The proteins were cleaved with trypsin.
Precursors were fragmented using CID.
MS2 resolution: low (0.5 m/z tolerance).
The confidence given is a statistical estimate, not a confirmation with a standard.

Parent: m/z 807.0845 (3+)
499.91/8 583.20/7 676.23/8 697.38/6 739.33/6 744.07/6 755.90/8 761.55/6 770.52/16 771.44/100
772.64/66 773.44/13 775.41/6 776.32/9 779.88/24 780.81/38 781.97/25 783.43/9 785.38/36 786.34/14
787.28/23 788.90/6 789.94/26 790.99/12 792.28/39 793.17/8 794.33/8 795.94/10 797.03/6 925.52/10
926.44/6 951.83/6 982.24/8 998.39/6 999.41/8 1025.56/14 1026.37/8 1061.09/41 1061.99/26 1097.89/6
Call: [+57.0215]-LQASIEASQELDKVFDAIEQK
Estimated confidence: low
Annotated peaks: 925.52 -> y16++; 982.24 -> y17++; 1025.56 -> y18++; 1061.09 -> y19++; 770.52 -> b7+; 785.38 -> b14++; 776.32 -> b14-H2O++; 999.41 -> b18-H2O++